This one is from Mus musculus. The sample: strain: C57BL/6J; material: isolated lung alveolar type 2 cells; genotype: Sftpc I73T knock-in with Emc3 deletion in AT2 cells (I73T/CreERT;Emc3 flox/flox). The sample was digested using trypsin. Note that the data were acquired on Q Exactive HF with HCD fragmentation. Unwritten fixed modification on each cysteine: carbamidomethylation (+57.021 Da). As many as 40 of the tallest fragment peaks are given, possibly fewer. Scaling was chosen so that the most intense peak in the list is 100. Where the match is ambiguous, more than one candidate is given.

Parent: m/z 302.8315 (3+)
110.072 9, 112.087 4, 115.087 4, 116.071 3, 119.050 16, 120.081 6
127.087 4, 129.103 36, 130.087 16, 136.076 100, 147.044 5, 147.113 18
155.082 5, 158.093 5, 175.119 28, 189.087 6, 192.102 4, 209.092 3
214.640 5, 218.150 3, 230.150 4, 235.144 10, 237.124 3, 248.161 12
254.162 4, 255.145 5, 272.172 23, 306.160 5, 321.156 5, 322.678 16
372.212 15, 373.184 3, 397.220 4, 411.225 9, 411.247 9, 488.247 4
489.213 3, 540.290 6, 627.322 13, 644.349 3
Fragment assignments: 112.087: imm. R-NH3, 136.076: imm. Y, 158.093: y1-NH3, 175.119: y1, 214.640: y3^2, 235.144: a2, 254.162: y2-H2O, 255.145: y2-NH3, 272.172: y2, 322.678: y5^2, 372.212: y6^2, 373.184: int. SER, 411.247: y3-NH3, 540.290: y4-NH3, 627.322: y5-NH3, 644.349: y5
Sequences that fit:
1. YVSERPR	firm, 99%
Modified residues: none
Chemical formula: C39H63N13O12
Calculated monoisotopic mass: 905.4719 Da
Precursor mass error: +0.8 ppm
Share of listed intensity explained: 57%
Source protein: Brefeldin A-inhibited guanine nucleotide-exchange protein 2 (Arfgef2, A2A5R2)
Protein's organism: Mus musculus
Stretches of unproven order: S3-E4